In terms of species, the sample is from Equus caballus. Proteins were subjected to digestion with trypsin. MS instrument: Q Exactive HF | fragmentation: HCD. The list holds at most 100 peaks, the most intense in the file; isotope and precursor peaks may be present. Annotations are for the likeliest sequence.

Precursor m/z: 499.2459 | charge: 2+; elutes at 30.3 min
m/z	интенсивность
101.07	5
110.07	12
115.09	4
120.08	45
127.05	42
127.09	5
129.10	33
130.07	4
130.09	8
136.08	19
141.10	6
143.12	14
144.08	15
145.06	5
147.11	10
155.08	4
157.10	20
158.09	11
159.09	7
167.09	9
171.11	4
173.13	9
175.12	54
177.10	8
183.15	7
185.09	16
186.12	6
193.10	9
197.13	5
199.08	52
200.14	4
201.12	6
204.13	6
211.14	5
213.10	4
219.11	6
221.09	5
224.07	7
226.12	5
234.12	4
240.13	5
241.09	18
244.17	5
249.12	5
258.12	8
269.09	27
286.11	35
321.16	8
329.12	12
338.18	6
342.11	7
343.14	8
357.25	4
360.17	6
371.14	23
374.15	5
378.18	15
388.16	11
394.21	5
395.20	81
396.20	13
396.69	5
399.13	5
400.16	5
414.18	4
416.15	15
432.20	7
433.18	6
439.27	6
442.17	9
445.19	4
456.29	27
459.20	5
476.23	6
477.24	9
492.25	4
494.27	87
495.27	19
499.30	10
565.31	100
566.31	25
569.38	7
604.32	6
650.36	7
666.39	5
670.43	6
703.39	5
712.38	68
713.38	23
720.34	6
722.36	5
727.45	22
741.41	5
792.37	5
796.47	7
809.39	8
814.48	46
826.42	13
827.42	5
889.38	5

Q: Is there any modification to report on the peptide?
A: Yes, namely carbamidomethylation on the N-terminus.

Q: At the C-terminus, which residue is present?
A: Residue: arginine (R).

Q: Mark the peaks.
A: 175.12 y1; 338.18 y2; 395.20 y3; 494.27 y4; 565.31 y5; 712.38 y6; 826.42 y7; 286.11 b2; 433.18 b3; 158.09 y1-NH3; 321.16 y2-NH3; 378.18 y3-NH3; 477.24 y4-NH3; 809.39 y7-NH3; 269.09 b2-NH3; 416.15 b3-NH3; 144.08 a1; 258.12 a2; 129.10 VG-CO internal; 143.12 AV-CO internal; 157.10 VG internal; 171.11 AV internal; 193.10 GY-CO internal; 219.11 FA internal; 221.09 GY internal; 120.08 immonium F; 136.08 immonium Y; 396.20 y3 M+1; 495.27 y4 M+1; 566.31 y5 M+1; 713.38 y6 M+1; 827.42 y7 M+1

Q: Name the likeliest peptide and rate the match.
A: (+57.02)-NNFAVGYR
ID confidence: probable, 85%

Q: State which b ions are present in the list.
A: b2 and b3.

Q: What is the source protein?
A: Non-selective voltage-gated ion channel VDAC2 (VDAC2, A0A9L0STX8), residues 158 to 165; it is shared, with other genes numbering 1.

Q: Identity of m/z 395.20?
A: The peak at m/z 395.20 is assigned to y3, which represents the last 3 residues (GYR), charge 1+.

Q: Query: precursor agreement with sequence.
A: Using the theoretical m/z of 499.2461, one obtains an error of -0.5 ppm.